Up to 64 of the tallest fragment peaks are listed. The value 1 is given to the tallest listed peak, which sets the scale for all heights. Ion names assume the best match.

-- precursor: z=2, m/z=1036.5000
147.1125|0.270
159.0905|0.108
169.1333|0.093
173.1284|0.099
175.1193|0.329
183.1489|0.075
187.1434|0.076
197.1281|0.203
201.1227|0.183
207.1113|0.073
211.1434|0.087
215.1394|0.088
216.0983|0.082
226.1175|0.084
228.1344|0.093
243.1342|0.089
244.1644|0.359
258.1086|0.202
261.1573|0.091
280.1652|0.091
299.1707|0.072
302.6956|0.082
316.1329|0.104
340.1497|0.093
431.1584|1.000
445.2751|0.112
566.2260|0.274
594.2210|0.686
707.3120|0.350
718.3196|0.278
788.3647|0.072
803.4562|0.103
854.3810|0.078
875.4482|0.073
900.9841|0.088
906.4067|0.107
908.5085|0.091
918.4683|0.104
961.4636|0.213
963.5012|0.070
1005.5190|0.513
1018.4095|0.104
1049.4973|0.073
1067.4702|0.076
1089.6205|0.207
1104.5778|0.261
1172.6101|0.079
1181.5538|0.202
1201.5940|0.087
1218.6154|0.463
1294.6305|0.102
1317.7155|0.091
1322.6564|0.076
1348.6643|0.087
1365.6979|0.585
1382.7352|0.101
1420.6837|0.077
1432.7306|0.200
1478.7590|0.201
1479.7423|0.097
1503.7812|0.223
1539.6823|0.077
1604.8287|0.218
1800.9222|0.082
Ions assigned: b3 431.1584; b4 594.2210; y13 1365.6979; y10 1005.5190; y12 1218.6154; b5 707.3120; a4 566.2260; y1 147.1125; y11 1104.5778; y14 1478.7590; y2-NH3 201.1227; y4 445.2751; b2 316.1329; y8 803.4562; internal LN 228.1344; internal LF 261.1573; y12-NH3 1201.5940; y13-NH3 1348.6643; b6 854.3810; b8 1067.4702; internal ALN 299.1707
Proposed peptides: {"[Acetyl]-IC[Carbamidomethyl]DYLFNVSDSSALNLAK": 0.99}
Modified residues: acetylation on the N-terminus and carbamidomethylation on C2
Chemical formula: C91H142N22O31S
Theoretical neutral mass: 2070.9932 Da
Error: -3.7 ppm
Matched intensity: 51%
Bonds covered: 10 of 17
Protein match: Double-stranded RNA-specific adenosine deaminase (ADAR, P55265)
Protein positions: 303-320
Protein's organism: Homo sapiens
Order taken from the database: I1-C2, S9-D10, S11-L14, N15-A17

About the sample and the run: Derived from Homo sapiens. Experimental condition: strain: OVISE; material: cultured cells; genotype: ARID1A mutant with tet-inducible wild-type ARID1A; treatment: vehicle (DMSO); time: 96 h; medium: RPMI 1640 with 10% fetal calf serum. Cleavage enzyme: trypsin. Fragment ions were generated by HCD.